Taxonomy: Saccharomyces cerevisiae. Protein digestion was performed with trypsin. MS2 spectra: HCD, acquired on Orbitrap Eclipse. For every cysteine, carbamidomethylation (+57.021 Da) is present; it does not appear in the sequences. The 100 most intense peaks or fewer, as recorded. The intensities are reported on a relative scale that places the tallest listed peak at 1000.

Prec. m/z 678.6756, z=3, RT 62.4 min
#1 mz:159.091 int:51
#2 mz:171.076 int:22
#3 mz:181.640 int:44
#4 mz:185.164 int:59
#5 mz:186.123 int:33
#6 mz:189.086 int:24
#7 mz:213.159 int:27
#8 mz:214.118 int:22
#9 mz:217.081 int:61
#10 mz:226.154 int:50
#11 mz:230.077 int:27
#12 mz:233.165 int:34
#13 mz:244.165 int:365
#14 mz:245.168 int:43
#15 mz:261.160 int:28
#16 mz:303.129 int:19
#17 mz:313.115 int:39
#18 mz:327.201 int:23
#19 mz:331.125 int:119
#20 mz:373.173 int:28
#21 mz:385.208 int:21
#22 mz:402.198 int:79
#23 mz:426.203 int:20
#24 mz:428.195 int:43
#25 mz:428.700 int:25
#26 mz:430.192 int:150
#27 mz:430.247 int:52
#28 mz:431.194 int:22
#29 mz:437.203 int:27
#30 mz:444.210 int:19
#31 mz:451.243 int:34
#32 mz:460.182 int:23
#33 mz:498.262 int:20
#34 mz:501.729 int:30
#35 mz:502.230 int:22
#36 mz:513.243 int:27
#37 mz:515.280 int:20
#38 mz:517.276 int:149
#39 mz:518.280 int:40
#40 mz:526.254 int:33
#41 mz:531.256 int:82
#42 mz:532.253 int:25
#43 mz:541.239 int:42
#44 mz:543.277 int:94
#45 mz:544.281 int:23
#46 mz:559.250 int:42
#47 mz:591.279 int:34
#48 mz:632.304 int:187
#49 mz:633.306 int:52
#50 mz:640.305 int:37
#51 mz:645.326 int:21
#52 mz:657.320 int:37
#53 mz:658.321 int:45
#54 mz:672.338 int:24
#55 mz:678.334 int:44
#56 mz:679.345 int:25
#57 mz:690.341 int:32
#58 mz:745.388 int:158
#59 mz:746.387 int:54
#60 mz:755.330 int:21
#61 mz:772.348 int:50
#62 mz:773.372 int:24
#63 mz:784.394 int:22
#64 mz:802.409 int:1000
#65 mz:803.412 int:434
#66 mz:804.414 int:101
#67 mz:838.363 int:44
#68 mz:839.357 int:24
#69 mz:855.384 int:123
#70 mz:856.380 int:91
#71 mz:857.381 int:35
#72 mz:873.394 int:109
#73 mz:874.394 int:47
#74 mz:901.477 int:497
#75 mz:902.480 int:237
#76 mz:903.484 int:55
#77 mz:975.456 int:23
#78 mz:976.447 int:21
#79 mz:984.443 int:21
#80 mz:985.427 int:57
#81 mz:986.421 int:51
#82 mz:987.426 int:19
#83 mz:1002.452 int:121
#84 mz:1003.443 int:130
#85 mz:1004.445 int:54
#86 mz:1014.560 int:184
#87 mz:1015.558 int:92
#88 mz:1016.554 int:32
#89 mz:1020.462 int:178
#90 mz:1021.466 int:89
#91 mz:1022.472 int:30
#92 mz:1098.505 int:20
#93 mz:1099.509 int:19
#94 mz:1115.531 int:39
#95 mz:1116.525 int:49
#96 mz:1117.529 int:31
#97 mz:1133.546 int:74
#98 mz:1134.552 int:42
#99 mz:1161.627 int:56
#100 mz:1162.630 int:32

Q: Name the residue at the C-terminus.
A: Lysine (K).

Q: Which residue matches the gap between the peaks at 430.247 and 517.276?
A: Measured gap 87.029 versus residue mass 87.032: a match to serine (S).

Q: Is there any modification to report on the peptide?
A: No, there is none to report.

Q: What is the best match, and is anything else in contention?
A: TDNVINDTFLVGLDSWPK [99%]

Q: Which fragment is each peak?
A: 244.165 -> y2 | 430.247 -> y3 | 517.276 -> y4 | 632.304 -> y5 | 745.388 -> y6 | 802.409 -> y7 | 901.477 -> y8 | 451.243 -> y8++ | 1014.560 -> y9 | 1161.627 -> y10 | 217.081 -> b2 | 331.125 -> b3 | 430.192 -> b4 | 543.277 -> b5 | 657.320 -> b6 | 772.348 -> b7 | 873.394 -> b8 | 1020.462 -> b9 | 1133.546 -> b10 | 226.154 -> y2-H2O | 784.394 -> y7-H2O | 313.115 -> b3-H2O | 526.254 -> b5-NH3 | 855.384 -> b8-H2O | 1002.452 -> b9-H2O | 1003.443 -> b9-NH3 | 1115.531 -> b10-H2O | 1116.525 -> b10-NH3 | 189.086 -> a2 | 303.129 -> a3 | 402.198 -> a4 | 515.280 -> a5 | 185.164 -> internal VI-CO | 186.123 -> internal NV-CO | 213.159 -> internal VI | 214.118 -> internal NV | 230.077 -> internal DN | 233.165 -> internal FL-CO | 261.160 -> internal FL | 327.201 -> internal NVI | 373.173 -> internal GLDS | 385.208 -> internal VGLD | 444.210 -> internal INDT | 502.230 -> internal LDSW | 159.091 -> W immonium | 245.168 -> y2 isotope | 431.194 -> b4 isotope | 518.280 -> y4 isotope | 544.281 -> b5 isotope | 633.306 -> y5 isotope | 746.387 -> y6 isotope | 803.412 -> y7 isotope | 804.414 -> y7 2nd isotope | 856.380 -> b8-H2O isotope | 857.381 -> b8-H2O 2nd isotope | 874.394 -> b8 isotope | 902.480 -> y8 isotope | 903.484 -> y8 2nd isotope | 1004.445 -> b9-NH3 isotope | 1015.558 -> y9 isotope | 1016.554 -> y9 2nd isotope | 1021.466 -> b9 isotope | 1022.472 -> b9 2nd isotope | 1117.529 -> b10-NH3 isotope | 1134.552 -> b10 isotope | 1162.630 -> y10 isotope

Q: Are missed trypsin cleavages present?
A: None present.

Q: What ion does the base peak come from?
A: mz=802.409; ion=y7; description=the last 7 residues (GLDSWPK), charge 1+